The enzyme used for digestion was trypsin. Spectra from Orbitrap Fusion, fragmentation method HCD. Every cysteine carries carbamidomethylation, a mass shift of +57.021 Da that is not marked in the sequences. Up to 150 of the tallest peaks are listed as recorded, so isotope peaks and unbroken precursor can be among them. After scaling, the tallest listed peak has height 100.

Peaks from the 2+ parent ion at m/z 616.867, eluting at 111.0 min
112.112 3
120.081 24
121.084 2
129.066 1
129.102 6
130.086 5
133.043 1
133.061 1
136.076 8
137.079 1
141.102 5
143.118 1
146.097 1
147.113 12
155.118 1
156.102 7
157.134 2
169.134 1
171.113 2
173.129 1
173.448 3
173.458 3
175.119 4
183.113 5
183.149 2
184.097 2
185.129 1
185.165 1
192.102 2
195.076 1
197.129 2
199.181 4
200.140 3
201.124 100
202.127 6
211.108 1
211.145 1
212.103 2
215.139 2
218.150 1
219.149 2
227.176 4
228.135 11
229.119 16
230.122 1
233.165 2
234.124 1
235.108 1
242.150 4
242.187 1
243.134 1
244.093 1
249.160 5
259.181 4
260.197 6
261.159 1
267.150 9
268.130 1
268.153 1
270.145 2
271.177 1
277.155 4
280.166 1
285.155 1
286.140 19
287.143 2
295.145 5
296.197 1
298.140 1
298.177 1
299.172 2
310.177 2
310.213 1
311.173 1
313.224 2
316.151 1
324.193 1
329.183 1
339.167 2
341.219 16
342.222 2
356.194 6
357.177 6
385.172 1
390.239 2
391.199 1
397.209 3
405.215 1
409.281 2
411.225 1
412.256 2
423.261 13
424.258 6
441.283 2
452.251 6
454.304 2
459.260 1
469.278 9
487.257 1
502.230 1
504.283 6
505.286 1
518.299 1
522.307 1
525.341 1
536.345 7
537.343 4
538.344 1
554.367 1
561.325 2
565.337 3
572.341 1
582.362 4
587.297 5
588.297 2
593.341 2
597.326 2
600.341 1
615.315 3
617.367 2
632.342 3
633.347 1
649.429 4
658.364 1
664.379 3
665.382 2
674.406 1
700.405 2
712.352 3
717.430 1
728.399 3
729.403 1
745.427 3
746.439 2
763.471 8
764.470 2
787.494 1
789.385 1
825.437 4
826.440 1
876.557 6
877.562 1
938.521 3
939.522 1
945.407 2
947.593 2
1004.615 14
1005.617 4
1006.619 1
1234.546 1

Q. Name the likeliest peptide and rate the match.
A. {"DIGAINLLYIK": "99%"}

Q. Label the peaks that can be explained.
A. 147.113: y1, 260.197: y2, 423.261: y3, 536.345: y4, 649.429: y5, 763.471: y6, 876.557: y7, 947.593: y8, 1004.615: y9, 229.119: b2, 286.140: b3, 357.177: b4, 129.102: y1-H2O, 130.086: y1-NH3, 242.187: y2-H2O, 746.439: y6-NH3, 211.108: b2-H2O, 268.130: b3-H2O, 339.167: b4-H2O, 452.251: b5-H2O, 201.124: a2, 329.183: a4, 129.066: internal-GA, 143.118: internal-IG-CO, 157.134: internal-AI-CO, 171.113: internal-IG, 185.129: internal-AI, 199.181: internal-LL-CO, 200.140: internal-IN-CO, 227.176: internal-LL, 228.135: internal-IN, 242.150: internal-IGA, 249.160: internal-LY-CO, 277.155: internal-LY, 299.172: internal-AIN, 341.219: internal-INL, 356.194: internal-GAIN, 390.239: internal-LLY, 412.256: internal-AINL, 454.304: internal-INLL, 504.283: internal-NLLY, 136.076: imm. Y, 137.079: imm. Y isotope, 202.127: a2 isotope, 230.122: b2 isotope, 287.143: b3 isotope, 342.222: internal-INL isotope, 505.286: internal-NLLY isotope, 764.470: y6 isotope, 877.562: y7 isotope, 1005.617: y9 isotope, 1006.619: y9 2nd isotope

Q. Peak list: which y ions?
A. y1, y2, y3, y4, y5, y6, y7, y8 and y9.

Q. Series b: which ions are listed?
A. b2, b3 and b4.